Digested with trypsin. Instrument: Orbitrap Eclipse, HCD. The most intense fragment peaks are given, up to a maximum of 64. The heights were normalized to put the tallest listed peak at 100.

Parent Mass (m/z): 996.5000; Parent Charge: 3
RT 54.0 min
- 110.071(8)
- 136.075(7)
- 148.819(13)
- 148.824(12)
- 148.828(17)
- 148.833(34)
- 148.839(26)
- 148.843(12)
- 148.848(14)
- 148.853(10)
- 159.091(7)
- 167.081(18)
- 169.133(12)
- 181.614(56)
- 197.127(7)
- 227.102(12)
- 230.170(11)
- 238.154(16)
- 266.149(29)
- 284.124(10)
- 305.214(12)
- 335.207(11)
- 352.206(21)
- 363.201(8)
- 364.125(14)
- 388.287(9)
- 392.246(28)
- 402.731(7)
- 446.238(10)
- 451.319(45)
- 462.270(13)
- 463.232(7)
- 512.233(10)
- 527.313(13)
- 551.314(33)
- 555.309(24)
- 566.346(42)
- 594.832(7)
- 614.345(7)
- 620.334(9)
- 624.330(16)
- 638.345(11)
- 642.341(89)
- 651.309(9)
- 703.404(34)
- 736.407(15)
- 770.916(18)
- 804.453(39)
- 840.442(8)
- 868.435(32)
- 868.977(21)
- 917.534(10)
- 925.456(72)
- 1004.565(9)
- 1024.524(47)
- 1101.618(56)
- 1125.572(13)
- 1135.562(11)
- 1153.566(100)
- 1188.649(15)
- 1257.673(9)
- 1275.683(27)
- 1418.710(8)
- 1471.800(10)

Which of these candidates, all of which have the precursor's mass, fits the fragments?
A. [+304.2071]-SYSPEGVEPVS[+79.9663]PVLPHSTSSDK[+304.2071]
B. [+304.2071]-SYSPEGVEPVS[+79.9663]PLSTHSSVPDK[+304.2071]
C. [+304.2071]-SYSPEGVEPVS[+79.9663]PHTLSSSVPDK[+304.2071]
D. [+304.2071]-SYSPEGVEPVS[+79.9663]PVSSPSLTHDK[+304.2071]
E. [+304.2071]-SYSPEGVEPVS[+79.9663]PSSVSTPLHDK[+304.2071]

[+304.2071]-SYSPEGVEPVS[+79.9663]PVSSPSLTHDK[+304.2071], choice D.

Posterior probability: 0.99
Fragment ions:
1153.57	b8
642.34	b3
925.46	b6
1101.62	y7
1024.52	b7
451.32	y1
566.35	y2
804.45	y4
703.40	y3
551.31	y7++
868.44	b5
392.25	b1
1275.68	y9
555.31	b2
868.98	y14-H3PO4++
352.21	y3++
770.92	y12-H3PO4++
624.33	b3-H2O
1188.65	y8
736.41	y11++
364.13	int. PVS[+79.9663]
527.31	a2
1125.57	a8
227.10	int. PE
169.13	int. PV-CO
305.21	intact tag
638.35	y9++
1135.56	b8-H2O
917.53	y5
1471.80	y11
512.23	int. PEGVE
284.12	int. PEG
651.31	int. PSLTHD
1004.57	y6
1257.67	y9-H2O
110.07	Imm-H
840.44	a5
1418.71	b11-H3PO4
614.35	a3
402.73	y4++
197.13	int. PV
594.83	y8++
136.08	Imm-Y